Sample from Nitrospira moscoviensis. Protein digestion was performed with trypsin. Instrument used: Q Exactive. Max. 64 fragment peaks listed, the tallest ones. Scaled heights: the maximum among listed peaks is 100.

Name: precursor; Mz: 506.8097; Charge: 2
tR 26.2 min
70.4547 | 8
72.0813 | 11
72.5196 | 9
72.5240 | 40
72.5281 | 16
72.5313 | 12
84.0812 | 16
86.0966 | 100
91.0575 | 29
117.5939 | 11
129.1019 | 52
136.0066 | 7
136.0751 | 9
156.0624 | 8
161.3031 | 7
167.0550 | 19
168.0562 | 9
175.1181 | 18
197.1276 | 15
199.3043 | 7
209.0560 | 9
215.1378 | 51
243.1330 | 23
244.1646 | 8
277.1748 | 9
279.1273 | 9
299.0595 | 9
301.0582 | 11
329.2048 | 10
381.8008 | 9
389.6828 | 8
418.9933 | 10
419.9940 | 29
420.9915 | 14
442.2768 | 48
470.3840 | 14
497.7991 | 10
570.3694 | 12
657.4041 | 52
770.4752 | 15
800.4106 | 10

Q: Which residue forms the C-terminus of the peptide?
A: Arginine, i.e. R.

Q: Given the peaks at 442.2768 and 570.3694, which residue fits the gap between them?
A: Peak-to-peak difference 128.0926; matches lysine (K), residue mass 128.0950.

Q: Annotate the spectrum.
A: 175.1181 y1 +R, 442.2768 y4 +PGL, 570.3694 y5 +K, 657.4041 y6 +S, 329.2048 y6^2+, 243.1330 b2 +EL, 215.1378 a2, 497.7991 precursor-H2O^2+, 84.0812 imm(K-NH3), 86.0966 imm(L/I)

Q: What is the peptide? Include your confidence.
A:
* ELLSKPGLR	secure

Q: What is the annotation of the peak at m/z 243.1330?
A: Peak m/z 243.1330 -> b2: the first 2 residues (EL), charge 1+.

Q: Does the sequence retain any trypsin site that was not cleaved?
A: There are none.

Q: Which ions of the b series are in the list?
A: b2.